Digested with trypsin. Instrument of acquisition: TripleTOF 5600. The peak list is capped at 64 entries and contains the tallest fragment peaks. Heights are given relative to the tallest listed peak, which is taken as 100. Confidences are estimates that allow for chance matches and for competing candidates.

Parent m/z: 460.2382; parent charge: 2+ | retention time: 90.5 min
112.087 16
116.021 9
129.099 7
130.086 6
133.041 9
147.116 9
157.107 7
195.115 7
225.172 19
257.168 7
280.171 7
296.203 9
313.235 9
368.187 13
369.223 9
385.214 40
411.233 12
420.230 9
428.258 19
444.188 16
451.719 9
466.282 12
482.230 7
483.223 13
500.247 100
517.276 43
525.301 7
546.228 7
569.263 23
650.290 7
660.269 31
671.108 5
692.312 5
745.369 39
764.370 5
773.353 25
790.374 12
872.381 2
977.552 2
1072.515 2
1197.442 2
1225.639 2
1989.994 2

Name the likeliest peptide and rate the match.
1) RLDDC(cam)LK - 99%

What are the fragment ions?
500.247 = b4, 385.214 = b3, 745.369 = y6-18, 660.269 = b5, 773.353 = b6, 112.087 = imm(R-17), 368.187 = b3-17, 483.223 = b4-17, 420.230 = y3, 133.041 = imm(C(cam)), 451.719 = parent-17^2, 482.230 = b4-18, 650.290 = y5, 130.086 = y1-17

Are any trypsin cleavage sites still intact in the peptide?
Missed after R1; count 1.

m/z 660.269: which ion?
The peak at m/z 660.269 belongs to b5, i.e. the first 5 residues (RLDDC), charge 1+.

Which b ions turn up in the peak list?
b3, b4, b5 and b6.